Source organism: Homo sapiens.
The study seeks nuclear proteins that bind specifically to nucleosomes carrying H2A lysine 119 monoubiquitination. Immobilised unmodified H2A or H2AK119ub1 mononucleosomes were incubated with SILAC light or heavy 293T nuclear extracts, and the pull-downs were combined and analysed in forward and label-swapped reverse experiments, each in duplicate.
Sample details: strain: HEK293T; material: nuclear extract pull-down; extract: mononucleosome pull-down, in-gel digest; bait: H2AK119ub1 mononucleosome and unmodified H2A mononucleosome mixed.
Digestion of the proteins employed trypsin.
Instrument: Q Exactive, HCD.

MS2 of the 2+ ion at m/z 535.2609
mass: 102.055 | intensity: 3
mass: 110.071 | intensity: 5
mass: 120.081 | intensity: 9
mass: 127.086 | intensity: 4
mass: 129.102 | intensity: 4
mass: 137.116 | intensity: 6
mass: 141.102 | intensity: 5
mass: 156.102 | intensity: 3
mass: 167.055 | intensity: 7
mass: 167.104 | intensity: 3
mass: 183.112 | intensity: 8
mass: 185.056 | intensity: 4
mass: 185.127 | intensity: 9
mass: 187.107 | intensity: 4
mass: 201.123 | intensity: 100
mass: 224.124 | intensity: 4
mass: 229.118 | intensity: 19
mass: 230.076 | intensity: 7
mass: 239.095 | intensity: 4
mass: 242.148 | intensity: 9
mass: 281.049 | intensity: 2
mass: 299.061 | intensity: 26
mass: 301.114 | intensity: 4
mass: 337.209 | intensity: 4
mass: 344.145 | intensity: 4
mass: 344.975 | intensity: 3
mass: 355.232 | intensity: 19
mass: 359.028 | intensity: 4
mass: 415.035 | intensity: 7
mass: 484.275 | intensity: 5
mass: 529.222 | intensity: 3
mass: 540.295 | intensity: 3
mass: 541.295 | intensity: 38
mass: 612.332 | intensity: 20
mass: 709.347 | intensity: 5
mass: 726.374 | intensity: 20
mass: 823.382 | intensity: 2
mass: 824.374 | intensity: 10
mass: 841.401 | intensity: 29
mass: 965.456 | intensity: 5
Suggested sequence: DLDNAGELGR[Label:13C(6)15N(4)]
Certainty: 99%
Modifications: a heavy SILAC label on R10
Chemical formula: C36[13C]6H70N10[15N]4O18
Calculated mass: 1068.5075 Da
Error: -0.3 ppm
Intensity explained: 71%
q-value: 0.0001
Protein's organism: Homo sapiens
Observed mass: 1068.507 Da
Peak annotations:
* 185.13 = y1
* 242.15 = y2
* 355.23 = y3
* 484.28 = y4
* 541.30 = y5
* 612.33 = y6
* 726.37 = y7
* 841.40 = y8
* 229.12 = b2
* 344.15 = b3
* 529.22 = b5
* 709.35 = y7-NH3
* 824.37 = y8-NH3
* 201.12 = a2
* 230.08 = internal-DN
* 301.11 = internal-DNA
* 102.06 = E immonium